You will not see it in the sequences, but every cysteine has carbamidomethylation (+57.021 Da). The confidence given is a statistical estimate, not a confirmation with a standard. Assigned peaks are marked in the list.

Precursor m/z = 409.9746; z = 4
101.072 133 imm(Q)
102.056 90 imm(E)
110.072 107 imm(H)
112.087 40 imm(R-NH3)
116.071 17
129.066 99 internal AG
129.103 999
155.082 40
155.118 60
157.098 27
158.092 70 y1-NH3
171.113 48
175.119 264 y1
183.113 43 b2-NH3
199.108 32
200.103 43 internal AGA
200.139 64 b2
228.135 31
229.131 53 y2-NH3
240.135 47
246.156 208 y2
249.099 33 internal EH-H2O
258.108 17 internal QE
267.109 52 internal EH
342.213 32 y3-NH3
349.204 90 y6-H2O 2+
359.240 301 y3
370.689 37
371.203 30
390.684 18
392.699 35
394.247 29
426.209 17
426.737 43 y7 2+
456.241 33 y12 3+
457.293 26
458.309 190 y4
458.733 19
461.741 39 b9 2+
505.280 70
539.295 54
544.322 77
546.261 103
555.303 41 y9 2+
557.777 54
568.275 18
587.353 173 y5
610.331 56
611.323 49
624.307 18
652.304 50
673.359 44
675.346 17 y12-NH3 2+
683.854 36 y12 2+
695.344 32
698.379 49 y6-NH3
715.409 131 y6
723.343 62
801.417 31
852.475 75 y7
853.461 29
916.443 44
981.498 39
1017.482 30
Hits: {"AKAGAEKEHQEVLAR": "98%"}
PTMs: none
Chemical formula: C69H117N23O23
Error: +0.0 ppm
Intensity explained: 52%
Bonds covered: 10 of 14
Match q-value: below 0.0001
From protein: Eukaryotic translation initiation factor 3 subunit A (eif3a, Q7RWT1)
Position in protein: 591-605
Organism: Neurospora crassa
Neutral mass: 1635.869 Da

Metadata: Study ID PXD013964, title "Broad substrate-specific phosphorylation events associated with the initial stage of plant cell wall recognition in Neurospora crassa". Taxonomy: Neurospora crassa. Sample conditions: strain: FGSC 2489; genotype: wild type; medium: Vogel's salts, pre-grown on 2% sucrose; treatment: D-galacturonic acid + L-rhamnose; dose: 1 mM each; time: 2 minute. The digesting enzyme was trypsin. Acquisition was done on Q Exactive.